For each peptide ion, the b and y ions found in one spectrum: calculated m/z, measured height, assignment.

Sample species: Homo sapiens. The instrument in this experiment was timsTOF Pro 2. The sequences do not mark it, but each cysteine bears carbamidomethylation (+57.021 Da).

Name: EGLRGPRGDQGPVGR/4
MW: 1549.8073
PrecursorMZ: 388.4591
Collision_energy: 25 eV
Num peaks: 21
214.634 31 y4 2+
232.140 13 y2
331.209 81 y3
383.720 18 b7 2+
412.230 14 b8 2+
428.262 28 y4
456.257 17 b4
469.744 89 b9 2+
471.249 10 y9 2+
485.283 27 y5
513.278 20 b5
519.776 40 y10 2+
533.773 48 b10 2+
548.286 100 y11 2+
562.284 93 b11 2+
610.331 11 b6
613.342 6 y6
766.432 15 b7
785.390 3 y8
823.453 13 b8
938.480 15 b9

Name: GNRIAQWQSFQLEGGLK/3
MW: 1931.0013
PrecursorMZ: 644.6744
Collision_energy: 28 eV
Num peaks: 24
328.173 69 b3
372.716 86 y7 2+
374.240 30 y4
413.720 81 b7 2+
441.257 42 b4
477.749 56 b8 2+
489.766 66 y9 2+
503.282 83 y5
512.294 37 b5
521.265 73 b9 2+
553.796 79 y10 2+
616.366 100 y6
640.353 53 b6
646.835 28 y11 2+
658.828 97 b11 2+
744.425 87 y7
802.925 85 y14 2+
826.432 88 b7
891.493 82 y8
954.490 22 b8
978.525 56 y9
1106.584 47 y10
1188.591 51 b10
1292.663 11 y11

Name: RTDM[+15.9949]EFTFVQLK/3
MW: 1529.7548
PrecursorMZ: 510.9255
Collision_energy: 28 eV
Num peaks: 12
373.183 50 b3
388.255 24 y3
449.192 13 b7 2+
487.324 28 y4
520.218 72 b4
634.392 34 y5
649.261 50 b5
735.440 100 y6
796.329 27 b6
882.508 25 y7
897.377 28 b7
1044.446 38 b8

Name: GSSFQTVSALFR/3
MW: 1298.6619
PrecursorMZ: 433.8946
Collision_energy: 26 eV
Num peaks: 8
322.187 43 y2
435.271 59 y3
506.309 70 y4
593.341 100 y5
608.267 93 b6
692.409 61 y6
793.457 55 y7
921.515 58 y8

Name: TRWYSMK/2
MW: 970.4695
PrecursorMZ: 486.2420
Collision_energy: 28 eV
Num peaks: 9
278.153 31 y2
365.185 47 y3
444.235 31 b3
528.249 54 y4
607.299 52 b4
694.331 100 b5
714.328 37 y5
825.371 55 b6
870.429 7 y6